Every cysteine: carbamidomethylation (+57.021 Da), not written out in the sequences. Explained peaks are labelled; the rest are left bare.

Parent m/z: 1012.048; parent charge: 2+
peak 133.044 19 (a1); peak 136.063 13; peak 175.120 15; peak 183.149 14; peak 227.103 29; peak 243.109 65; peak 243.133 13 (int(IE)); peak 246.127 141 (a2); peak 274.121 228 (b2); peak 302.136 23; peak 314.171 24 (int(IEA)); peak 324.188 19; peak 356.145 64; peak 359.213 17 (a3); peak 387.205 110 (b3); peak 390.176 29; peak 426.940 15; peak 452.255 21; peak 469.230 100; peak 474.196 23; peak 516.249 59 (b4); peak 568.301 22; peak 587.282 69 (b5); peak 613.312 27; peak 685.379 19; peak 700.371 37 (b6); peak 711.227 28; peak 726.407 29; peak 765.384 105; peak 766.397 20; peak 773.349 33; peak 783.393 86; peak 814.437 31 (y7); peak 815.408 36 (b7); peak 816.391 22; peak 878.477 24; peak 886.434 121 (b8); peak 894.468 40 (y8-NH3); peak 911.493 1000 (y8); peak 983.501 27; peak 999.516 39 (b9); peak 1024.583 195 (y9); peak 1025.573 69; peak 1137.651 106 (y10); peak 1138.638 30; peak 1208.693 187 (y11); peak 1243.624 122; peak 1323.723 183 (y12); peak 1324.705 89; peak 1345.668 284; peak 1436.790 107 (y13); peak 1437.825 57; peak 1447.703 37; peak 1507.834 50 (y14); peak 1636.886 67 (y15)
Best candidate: CLIEALDAILPPTRPTDK
Confidence: 99%
Could also be: -
PTMs: only the fixed ones
Calculated mass: 2022.0820 Da
Bond coverage: 10 of 17

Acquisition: Sampled organism(s): Apis mellifera. The enzyme used for digestion was trypsin. Recorded on Q Exactive.